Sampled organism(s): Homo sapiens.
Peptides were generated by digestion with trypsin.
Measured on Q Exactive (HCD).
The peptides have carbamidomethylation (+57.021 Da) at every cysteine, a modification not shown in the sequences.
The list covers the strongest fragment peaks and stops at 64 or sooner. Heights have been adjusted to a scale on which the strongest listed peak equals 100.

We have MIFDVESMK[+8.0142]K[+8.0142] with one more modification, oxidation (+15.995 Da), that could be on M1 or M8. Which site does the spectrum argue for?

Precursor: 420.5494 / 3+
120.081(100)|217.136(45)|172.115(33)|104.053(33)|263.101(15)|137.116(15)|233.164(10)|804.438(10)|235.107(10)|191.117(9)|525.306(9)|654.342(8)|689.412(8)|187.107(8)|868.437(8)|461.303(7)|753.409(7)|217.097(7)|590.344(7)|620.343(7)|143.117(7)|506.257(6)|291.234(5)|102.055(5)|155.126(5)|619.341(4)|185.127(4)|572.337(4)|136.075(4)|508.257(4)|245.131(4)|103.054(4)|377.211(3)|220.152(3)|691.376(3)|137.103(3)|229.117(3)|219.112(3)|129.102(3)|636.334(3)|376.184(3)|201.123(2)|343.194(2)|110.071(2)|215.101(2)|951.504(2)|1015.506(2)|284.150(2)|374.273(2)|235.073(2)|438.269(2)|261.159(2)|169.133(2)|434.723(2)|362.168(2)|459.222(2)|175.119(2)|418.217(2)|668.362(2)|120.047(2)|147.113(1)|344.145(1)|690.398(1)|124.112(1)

The modification resides on M8; written in full, MIFDVESM[+15.9949]K[+8.0142]K[+8.0142]. Supporting ion data: y4 at 525.306, y5 at 654.342 and y7 at 868.437. Fit: M8, not M1.

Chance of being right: 99%
Ions assigned: 155.126 is y1; 291.234 is y2; 438.269 is y3; 525.306 is y4; 654.342 is y5; 753.409 is y6; 377.211 is y6^2+; 868.437 is y7; 434.723 is y7^2+; 1015.506 is y8; 508.257 is y8^2+; 245.131 is b2; 137.116 is y1-18; 374.273 is y3-64; 461.303 is y4-64; 590.344 is y5-64; 636.334 is y5-18; 689.412 is y6-64; 804.438 is y7-64; 951.504 is y8-64; 217.136 is a2; 187.107 is int DV-28; 201.123 is int VE-28; 215.101 is int DV; 229.117 is int VE; 233.164 is int IF-28; 235.073 is int SM[+15.9949]; 235.107 is int FD-28; 261.159 is int IF; 263.101 is int FD; 284.150 is int M[+15.9949]K[+8.0142]; 344.145 is int DVE; 362.168 is int FDV; 376.184 is int IFD; 102.055 is imm. E; 104.053 is imm. M; 120.081 is imm. F